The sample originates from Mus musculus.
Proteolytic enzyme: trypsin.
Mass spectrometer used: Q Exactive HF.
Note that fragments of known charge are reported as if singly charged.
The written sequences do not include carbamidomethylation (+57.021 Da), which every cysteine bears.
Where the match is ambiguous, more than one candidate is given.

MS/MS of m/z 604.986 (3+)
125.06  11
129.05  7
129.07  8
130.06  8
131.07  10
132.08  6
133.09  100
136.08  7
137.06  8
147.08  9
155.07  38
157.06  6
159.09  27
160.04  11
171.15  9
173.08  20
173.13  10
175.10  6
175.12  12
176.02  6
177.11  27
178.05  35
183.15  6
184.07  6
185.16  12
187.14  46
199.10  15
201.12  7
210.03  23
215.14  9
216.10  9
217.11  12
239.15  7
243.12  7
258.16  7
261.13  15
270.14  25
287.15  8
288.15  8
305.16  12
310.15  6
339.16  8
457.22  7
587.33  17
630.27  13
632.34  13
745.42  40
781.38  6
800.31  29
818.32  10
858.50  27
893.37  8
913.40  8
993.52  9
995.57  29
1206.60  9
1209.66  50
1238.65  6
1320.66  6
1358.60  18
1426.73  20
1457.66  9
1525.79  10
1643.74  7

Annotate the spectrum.
175.12: y1+, 632.34: y5+, 745.42: y6+, 858.50: y7+, 995.57: y8+, 1238.65: y10+, 1426.73: y12+, 1525.79: y13+, 288.15: b3+, 157.06: b2-H2O+, 270.14: b3-H2O+, 147.08: a2+

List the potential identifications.
SSLVSTNEHLLQELSR
Confidence: near certain, 99%

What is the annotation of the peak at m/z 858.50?
m/z 858.50 represents y7+, namely the last 7 residues (LLQELSR), charge 1+.

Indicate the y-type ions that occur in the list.
y1, y5, y6, y7, y8, y10, y12 and y13.